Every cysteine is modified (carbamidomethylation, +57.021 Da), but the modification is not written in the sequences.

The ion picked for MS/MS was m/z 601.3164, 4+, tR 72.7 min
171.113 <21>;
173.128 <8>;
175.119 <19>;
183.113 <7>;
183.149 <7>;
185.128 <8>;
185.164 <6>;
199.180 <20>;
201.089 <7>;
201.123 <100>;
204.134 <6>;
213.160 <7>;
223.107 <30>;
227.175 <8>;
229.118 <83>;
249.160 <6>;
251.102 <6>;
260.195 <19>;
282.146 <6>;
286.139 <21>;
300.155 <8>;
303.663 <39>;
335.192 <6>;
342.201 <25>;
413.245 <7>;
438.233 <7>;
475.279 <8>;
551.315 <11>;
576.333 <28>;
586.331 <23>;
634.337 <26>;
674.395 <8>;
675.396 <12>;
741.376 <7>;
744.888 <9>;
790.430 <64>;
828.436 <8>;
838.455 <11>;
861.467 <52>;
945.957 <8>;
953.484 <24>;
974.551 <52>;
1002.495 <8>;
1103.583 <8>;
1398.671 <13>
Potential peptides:
1) VADILNQHLGMEKDYVTSQLK | near certain
PTMs: none | Molecular formula: C105H172N28O34S | Calculated mass: 2401.2311 Da | Precursor mass error: +2.2 ppm | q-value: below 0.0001 | Protein: Penicillin-binding protein PBP2X (pbp2x, A0AAX1K0V7) | Organism: Streptococcus mutans | Order not shown by the fragments: V1-A2, N6-L9, G10-K13, S18-Q19, L20-K21
Assignments: {"576.333": "y5+", "953.484": "y8+", "286.139": "b3+", "171.113": "b2+", "260.195": "y2+", "1398.671": "y12+", "675.396": "y6+", "838.455": "y7+", "1002.495": "y17++", "475.279": "y4+", "945.957": "y16++"}

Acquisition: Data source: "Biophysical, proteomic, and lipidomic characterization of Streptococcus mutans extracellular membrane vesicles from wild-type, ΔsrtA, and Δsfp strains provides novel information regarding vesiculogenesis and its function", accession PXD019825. The sample originates from Streptococcus mutans serotype C. Sample conditions: material: cytoplasmic membrane; medium: Terleckyj defined medium; genotype: wild type. Digest: trypsin. MS used: Q Exactive HF.